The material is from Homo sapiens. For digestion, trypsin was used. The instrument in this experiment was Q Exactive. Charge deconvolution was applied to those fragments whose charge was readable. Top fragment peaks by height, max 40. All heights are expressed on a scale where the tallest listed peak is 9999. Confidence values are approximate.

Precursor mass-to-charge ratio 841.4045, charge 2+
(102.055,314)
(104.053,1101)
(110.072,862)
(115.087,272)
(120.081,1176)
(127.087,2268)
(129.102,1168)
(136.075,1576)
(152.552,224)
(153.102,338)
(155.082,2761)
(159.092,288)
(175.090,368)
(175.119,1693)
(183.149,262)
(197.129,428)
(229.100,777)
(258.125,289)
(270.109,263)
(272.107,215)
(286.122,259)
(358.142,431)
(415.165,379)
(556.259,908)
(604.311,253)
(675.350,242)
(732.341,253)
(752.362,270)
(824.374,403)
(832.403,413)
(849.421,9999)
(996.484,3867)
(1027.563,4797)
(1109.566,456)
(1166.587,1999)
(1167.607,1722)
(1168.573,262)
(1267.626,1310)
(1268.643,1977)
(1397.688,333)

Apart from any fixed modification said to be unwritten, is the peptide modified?
None.

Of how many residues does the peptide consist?
Its length is 16 residues.

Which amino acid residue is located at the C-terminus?
Residue: arginine (R).

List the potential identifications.
* GPMETGLFPGSNATFR 99%

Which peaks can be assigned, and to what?
849.421  y8
996.484  y9
155.082  b2
127.087  a2
1166.587  y11
175.119  y1
1267.626  y12
120.081  imm. F
104.053  imm. M
229.100  internal PM
1109.566  y10
358.142  internal PME
832.403  p-H2O++
415.165  b4
102.055  imm. E
258.125  a3
752.362  y7
286.122  b3

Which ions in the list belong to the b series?
b2, b3 and b4.

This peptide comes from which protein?
tRNA N(3)-cytidine methyltransferase METTL8, mitochondrial (METTL8, Q9H825), residues 184 to 199.